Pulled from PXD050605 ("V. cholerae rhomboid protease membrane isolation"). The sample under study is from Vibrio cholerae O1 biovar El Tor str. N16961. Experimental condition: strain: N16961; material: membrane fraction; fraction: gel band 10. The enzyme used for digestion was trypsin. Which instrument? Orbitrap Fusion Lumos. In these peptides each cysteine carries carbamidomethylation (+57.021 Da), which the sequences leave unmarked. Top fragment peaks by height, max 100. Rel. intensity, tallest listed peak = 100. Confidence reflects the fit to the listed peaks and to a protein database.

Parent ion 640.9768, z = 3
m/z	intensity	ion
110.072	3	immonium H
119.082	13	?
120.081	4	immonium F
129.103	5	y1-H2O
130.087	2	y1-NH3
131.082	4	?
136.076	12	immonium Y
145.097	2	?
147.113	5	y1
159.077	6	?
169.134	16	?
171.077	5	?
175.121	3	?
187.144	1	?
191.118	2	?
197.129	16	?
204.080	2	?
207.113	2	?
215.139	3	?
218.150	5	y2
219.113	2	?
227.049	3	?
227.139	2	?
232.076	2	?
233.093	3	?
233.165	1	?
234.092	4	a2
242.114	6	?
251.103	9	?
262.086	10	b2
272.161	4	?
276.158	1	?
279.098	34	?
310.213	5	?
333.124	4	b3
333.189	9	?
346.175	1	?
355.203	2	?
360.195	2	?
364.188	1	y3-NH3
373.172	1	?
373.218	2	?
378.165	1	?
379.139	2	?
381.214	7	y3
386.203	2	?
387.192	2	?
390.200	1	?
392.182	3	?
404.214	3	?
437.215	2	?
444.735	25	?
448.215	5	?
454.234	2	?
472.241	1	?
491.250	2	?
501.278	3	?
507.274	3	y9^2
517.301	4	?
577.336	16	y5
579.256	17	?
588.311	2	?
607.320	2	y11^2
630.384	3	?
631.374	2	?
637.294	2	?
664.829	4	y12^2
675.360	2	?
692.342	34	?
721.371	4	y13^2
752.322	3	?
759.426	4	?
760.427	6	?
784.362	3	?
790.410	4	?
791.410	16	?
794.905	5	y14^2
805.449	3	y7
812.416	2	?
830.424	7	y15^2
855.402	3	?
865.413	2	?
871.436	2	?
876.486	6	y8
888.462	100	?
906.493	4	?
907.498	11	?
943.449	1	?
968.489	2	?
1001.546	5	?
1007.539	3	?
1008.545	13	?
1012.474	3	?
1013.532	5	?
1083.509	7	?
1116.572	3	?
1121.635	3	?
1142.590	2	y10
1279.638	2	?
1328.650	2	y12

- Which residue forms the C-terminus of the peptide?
  Lysine, K.

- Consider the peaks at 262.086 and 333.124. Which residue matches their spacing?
  Observed 71.038, residue mass 71.037, matched to alanine (A).

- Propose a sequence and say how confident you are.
  TCAFIDAEHALDPVYAK
Probability correct: 99%
Likely also present: SALTFEIIQEK/2 at m/z 639.85, with 159.077 (b2), 272.161 (b3), 276.158 (y2), 404.214 (y3), 517.301 (y4), 630.384 (y5), 759.426 (y6), 906.493 (y7), 1007.539 (y8)